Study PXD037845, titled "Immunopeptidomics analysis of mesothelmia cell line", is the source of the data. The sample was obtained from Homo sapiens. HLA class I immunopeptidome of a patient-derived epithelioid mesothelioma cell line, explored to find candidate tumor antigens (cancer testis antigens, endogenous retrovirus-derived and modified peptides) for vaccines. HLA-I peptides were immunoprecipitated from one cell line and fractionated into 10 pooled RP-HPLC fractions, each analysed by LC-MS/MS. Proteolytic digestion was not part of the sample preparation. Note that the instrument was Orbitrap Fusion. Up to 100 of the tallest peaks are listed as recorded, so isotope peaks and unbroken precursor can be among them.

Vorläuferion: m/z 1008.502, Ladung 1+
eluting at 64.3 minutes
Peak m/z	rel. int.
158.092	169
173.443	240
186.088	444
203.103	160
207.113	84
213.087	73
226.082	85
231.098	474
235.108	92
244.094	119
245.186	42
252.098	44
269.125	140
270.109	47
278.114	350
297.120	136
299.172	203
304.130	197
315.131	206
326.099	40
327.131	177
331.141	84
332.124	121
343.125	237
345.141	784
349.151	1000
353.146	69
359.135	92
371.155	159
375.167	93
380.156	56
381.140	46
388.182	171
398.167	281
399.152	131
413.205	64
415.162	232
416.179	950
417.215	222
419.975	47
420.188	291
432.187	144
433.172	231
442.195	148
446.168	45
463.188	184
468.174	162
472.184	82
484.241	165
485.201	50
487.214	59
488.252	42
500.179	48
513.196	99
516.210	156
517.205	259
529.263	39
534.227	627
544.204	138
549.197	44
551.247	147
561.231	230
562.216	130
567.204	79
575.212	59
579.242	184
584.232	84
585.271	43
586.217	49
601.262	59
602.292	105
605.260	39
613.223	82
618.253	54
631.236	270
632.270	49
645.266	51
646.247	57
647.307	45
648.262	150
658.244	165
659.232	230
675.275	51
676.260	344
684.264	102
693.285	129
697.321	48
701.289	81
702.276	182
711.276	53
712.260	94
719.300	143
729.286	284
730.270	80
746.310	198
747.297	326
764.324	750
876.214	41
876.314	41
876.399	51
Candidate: TENAYNAII
Posterior probability: 99%
Formula: C44H69N11O16; Theoretical neutral mass: 1007.4924 Da; Source protein: Ligand-dependent nuclear receptor-interacting factor 1 (LRIF1, Q5T3J3); Species: Homo sapiens; Neutral mass: 1007.495 Da
Fragment ions:
245.186 y2
231.098 b2
345.141 b3
416.179 b4
579.242 b5
693.285 b6
764.324 b7
398.167 b4-H2O
399.152 b4-NH3
561.231 b5-H2O
562.216 b5-NH3
675.275 b6-H2O
676.260 b6-NH3
746.310 b7-H2O
747.297 b7-NH3
203.103 a2
388.182 a4
551.247 a5
297.120 internal-ENA-H2O
299.172 internal-NAI
315.131 internal-ENA
349.151 internal-NAY
420.188 internal-AYNA